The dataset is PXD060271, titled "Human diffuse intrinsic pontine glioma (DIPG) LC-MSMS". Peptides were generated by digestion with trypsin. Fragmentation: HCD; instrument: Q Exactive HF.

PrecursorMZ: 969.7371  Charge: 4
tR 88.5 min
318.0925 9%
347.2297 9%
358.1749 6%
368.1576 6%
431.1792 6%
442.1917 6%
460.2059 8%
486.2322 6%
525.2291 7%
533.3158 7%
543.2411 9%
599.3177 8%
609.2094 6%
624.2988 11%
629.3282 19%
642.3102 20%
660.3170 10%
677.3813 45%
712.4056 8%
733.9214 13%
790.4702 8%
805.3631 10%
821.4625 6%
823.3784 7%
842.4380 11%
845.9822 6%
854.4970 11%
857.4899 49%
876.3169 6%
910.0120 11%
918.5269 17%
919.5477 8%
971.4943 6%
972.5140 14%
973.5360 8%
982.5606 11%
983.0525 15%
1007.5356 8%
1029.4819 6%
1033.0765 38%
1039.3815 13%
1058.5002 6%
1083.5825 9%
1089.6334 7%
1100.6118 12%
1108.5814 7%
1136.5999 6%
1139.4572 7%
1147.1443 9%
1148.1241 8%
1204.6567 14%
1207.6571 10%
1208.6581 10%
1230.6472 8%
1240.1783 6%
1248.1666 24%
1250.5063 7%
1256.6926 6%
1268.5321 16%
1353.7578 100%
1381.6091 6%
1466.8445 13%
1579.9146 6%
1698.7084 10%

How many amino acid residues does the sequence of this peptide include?
The peptide has 36 residues.

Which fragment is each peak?
m/z 318.0925: internal-SDD
m/z 347.2297: y3
m/z 358.1749: internal-TQQ
m/z 431.1792: internal-LSDD
m/z 442.1917: b5-H2O
m/z 460.2059: b5
m/z 486.2322: internal-TQQQ
m/z 533.3158: y4
m/z 543.2411: b6-H2O
m/z 642.3102: b7-H2O
m/z 660.3170: b7
m/z 677.3813: y12 2+
m/z 733.9214: y13 2+
m/z 790.4702: y14 2+
m/z 805.3631: b8-H2O
m/z 823.3784: b8
m/z 845.9822: y15-NH3 2+
m/z 854.4970: y15 2+
m/z 857.4899: y7
m/z 910.0120: y16-NH3 2+
m/z 918.5269: y16 2+
m/z 972.5140: y8
m/z 973.5360: y17-H2O 2+
m/z 982.5606: y17 2+
m/z 1033.0765: y18 2+
m/z 1083.5825: y9-NH3
m/z 1089.6334: y19 2+
m/z 1100.6118: y9
m/z 1147.1443: y20 2+
m/z 1204.6567: y21 2+
m/z 1248.1666: y22 2+
m/z 1250.5063: b13-H2O
m/z 1256.6926: y11
m/z 1268.5321: b13
m/z 1353.7578: y12
m/z 1381.6091: b14
m/z 1466.8445: y13
m/z 1579.9146: y14
m/z 1698.7084: b17

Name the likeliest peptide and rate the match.
SSVGETVYGGSDELSDDITQQQLLPGVKDPNLWTVK
Confidence: 0.99

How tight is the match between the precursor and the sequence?
The error is +2.1 ppm relative to the theoretical m/z of 969.7351.

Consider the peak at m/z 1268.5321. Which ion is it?
m/z 1268.5321 is due to b13, that is, the first 13 residues (SSVGETVYGGSDE), charge 1+.

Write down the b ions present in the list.
b5, b7, b8, b13, b14 and b17.

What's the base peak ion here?
m/z 1353.7578 corresponds to y12, i.e. the last 12 residues (PGVKDPNLWTVK), charge 1+.